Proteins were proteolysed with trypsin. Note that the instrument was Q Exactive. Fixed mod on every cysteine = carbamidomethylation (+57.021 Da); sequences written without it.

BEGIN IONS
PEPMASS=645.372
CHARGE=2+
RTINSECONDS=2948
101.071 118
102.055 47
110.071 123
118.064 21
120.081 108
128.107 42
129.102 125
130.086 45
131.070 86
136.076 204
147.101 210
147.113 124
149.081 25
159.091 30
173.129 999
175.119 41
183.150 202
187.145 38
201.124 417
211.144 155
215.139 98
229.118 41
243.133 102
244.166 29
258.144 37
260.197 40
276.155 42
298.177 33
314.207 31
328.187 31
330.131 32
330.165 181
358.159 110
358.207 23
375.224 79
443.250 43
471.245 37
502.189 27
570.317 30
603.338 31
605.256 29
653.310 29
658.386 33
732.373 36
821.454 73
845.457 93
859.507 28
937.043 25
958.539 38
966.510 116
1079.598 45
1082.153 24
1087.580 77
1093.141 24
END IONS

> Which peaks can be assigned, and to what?
147.11 -> y1; 260.20 -> y2; 375.22 -> y3; 653.31 -> y5; 966.51 -> y8; 1079.60 -> y9; 211.14 -> b2; 129.10 -> y1-H2O; 130.09 -> y1-NH3; 183.15 -> a2; 298.18 -> internal PIS; 314.21 -> internal ISL; 136.08 -> immonium Y

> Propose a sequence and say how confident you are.
  IPISLIYDDIK (prob. 0.99)